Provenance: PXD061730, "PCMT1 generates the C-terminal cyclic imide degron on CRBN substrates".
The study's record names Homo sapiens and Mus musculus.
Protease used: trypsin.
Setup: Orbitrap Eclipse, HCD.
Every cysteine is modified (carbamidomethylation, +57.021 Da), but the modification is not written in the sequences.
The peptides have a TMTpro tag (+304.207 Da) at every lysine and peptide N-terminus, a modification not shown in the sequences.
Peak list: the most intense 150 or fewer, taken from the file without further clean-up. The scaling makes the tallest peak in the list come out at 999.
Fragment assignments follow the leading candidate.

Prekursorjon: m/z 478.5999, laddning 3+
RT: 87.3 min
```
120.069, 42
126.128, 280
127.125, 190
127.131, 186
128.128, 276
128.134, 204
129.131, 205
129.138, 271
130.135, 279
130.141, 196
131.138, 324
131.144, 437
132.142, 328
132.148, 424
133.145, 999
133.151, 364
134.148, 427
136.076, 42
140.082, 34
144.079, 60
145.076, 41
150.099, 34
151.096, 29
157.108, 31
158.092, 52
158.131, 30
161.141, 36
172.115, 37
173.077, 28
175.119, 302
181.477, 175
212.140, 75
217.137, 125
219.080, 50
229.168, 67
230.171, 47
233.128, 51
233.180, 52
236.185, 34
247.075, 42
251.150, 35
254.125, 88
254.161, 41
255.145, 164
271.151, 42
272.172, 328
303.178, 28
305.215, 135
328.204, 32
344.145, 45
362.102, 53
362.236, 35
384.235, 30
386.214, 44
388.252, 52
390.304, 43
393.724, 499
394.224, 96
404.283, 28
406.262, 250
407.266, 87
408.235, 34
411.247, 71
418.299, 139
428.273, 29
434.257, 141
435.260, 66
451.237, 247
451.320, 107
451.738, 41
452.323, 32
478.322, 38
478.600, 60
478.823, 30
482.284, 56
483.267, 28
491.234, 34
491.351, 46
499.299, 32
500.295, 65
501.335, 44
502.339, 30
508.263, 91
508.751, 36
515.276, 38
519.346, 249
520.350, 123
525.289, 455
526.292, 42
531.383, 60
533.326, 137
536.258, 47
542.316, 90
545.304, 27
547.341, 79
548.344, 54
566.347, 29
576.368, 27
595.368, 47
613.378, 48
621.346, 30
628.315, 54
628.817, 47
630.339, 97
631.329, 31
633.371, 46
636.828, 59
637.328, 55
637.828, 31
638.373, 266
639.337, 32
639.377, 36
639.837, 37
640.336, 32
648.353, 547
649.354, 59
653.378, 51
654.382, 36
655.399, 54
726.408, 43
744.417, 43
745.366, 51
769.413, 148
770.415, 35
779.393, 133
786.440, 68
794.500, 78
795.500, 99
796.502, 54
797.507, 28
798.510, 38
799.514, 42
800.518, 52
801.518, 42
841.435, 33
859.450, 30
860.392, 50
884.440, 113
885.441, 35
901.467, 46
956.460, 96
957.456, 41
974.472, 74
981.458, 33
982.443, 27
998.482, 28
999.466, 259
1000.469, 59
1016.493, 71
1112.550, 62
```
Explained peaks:
y1 +R 175.119
y2 +P 272.172
y3 +R 428.273
y4 +N 542.316
y5 +I 655.399
y5^2 328.204
y6 +M 786.440
y6^2 393.724
y7 +D 901.467
y7^2 451.237
y8 +D 1016.493
y8^2 508.751
b1 +L 418.299
b2 +D 533.326
b3 +D 648.353
b4 +M 779.393
b8^2 630.339
y1-H2O 157.108
y1-NH3 158.092
y2-H2O 254.161
y2-NH3 255.145
y3-NH3 411.247
y4-NH3 525.289
y5-NH3 638.373
y6-NH3 769.413
y7-NH3 884.440
y8-H2O 998.482
y8-NH3 999.466
a1 390.304
parent^3 478.600
int(DM-CO) 219.080
int(DM) 247.075
int(NR) 271.151
int(DDM) 362.102
int(INR) 384.235
int(MINR) 515.276
intact tag 305.215
reporter 126.128
reporter 127.125
reporter 127.131
reporter 128.128
reporter 128.134
reporter 129.131
reporter 129.138
reporter 130.135
reporter 130.141
reporter 131.138
reporter 131.144
reporter 132.142
reporter 132.148
reporter 133.145
reporter 133.151
reporter 134.148
y6^2 iso1 394.224
y7^2 iso1 451.738
y4-NH3 iso1 526.292
y5-NH3 iso1 639.377
b3 iso1 649.354
y6-NH3 iso1 770.415
y7-NH3 iso1 885.441
y8-NH3 iso1 1000.469
Proposed sequence: LDDMINRPR [99%]
Precursor mass error: -0.2 ppm
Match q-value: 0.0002
Neutral mass: 1432.778 Da
Order not shown by the fragments: none